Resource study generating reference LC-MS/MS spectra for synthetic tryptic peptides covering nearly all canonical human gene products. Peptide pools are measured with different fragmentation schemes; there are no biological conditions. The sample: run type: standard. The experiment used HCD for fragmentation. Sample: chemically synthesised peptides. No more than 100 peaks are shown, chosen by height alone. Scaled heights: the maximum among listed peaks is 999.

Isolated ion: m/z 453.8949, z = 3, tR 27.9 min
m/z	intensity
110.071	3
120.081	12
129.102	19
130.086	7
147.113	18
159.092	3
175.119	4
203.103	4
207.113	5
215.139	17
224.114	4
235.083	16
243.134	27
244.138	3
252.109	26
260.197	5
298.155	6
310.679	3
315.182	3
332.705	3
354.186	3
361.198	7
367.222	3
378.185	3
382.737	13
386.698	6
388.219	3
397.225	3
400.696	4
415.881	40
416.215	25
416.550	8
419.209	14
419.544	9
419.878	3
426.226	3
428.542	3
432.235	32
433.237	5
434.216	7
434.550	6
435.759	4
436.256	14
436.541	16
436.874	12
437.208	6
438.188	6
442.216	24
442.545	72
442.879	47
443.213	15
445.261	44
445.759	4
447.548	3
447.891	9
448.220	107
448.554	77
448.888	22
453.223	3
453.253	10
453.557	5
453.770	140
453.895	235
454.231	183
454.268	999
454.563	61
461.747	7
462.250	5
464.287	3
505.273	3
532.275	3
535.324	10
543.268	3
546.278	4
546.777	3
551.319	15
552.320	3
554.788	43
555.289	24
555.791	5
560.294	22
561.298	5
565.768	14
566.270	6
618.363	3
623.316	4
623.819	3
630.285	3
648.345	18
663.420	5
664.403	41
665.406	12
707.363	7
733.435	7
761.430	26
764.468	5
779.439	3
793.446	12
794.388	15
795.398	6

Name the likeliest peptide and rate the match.
NHWKSFQAWR
Confidence in the match: very high, 99%

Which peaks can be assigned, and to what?
110.071 [imm(H)] | 120.081 [imm(F)] | 159.092 [imm(W)] | 175.119 [y1] | 224.114 [a2] | 235.083 [b2-NH3] | 252.109 [b2] | 354.186 [y5++] | 361.198 [y2] | 400.696 [b6++] | 415.881 [y9+++] | 416.215 [y9+++ isotope] | 416.550 [y9+++ 2nd isotope] | 432.235 [y3] | 433.237 [y3 isotope] | 438.188 [b3] | 447.891 [prec-H2O+++] | 448.220 [prec-NH3+++] | 448.554 [prec-NH3+++ isotope] | 448.888 [prec-NH3+++ 2nd isotope] | 453.895 [prec+++] | 454.231 [prec+++ isotope] | 454.563 [prec+++ 2nd isotope] | 461.747 [y7++] | 462.250 [y7++ isotope] | 543.268 [y4-NH3] | 546.278 [y8-NH3++] | 546.777 [y8-NH3++ isotope] | 554.788 [y8++] | 555.289 [y8++ isotope] | 555.791 [y8++ 2nd isotope] | 560.294 [y4] | 561.298 [y4 isotope] | 623.316 [y9++] | 623.819 [y9++ isotope] | 707.363 [y5] | 794.388 [y6] | 795.398 [y6 isotope]